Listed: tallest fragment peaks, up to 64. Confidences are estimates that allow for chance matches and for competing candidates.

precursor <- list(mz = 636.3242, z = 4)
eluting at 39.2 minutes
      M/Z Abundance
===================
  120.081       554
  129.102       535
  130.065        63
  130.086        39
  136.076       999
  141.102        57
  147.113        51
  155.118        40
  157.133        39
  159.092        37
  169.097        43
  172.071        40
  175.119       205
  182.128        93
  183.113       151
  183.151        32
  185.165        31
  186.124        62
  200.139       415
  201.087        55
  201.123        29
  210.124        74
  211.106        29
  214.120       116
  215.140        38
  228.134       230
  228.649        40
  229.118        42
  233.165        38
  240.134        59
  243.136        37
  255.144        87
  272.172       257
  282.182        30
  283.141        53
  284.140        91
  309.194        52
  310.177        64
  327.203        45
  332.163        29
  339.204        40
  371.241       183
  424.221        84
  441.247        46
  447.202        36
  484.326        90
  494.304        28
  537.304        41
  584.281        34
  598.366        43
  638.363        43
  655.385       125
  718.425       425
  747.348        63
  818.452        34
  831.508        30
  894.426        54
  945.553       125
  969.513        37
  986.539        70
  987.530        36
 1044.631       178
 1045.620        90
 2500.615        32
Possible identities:
1. DGKPWYFLEEKYPAYGNLVPR, 0.99
Modifications: none
Elemental formula: C122H172N28O32
Error: -0.6 ppm
Backbone bonds with an ion: 10 of 20
Residues whose order the peaks leave open: D1-W5, F7-Y12, P13-A14
Peaks accounted for: immonium F (120.081), immonium Y (136.076), int PA-28 (141.102), immonium W (159.092), int PA (169.097), int GN (172.071), y1 (175.119), y3^2 (186.124), int NL-28 (200.139), int LE-28 (215.140), int NL (228.134), int LE (243.136), y2-17 (255.144), y2 (272.172), b3-18 (283.141), int PW (284.140), int NLV (327.203), int YPA (332.163), y3 (371.241), int YFL (424.221), int PWY (447.202), y4 (484.326), b5 (584.281), y5 (598.366), y6-17 (638.363), y6 (655.385), b6 (747.348), y7 (818.452), y9-17 (969.513), y9 (986.539)

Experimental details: Enzyme: trypsin. MS/MS on Q Exactive HF, fragmentation by HCD.